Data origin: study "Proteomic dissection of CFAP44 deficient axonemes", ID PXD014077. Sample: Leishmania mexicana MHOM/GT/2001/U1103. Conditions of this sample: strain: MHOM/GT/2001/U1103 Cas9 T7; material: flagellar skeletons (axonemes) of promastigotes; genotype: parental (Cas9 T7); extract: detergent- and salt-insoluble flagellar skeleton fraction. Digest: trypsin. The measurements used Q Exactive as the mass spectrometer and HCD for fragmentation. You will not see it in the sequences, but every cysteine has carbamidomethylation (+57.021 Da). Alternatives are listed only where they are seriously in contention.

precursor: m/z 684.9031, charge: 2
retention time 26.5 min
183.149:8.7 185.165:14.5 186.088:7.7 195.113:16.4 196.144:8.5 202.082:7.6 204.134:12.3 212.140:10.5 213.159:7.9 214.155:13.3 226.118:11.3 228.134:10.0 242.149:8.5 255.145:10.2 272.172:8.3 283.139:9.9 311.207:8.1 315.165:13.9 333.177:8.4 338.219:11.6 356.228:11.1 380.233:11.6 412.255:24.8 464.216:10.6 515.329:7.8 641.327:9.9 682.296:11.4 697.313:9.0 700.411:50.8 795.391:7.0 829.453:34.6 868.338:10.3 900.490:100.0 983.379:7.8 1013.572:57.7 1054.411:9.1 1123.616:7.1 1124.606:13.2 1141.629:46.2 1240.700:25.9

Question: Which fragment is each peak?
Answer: y9 900.490 | y10 1013.572 | y7 700.411 | y11 1141.629 | y8 829.453 | y12 1240.700 | int(VQIA) 412.255 | int(QI-28) 214.155 | y11-17 1124.606 | b3-18 338.219 | b3 356.228 | int(VQ) 228.134 | int(QI) 242.149 | y5 515.329 | int(GQ) 186.088 | y11-18 1123.616

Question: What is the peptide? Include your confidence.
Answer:
* KVQIAEGQAAVVR, probability 0.99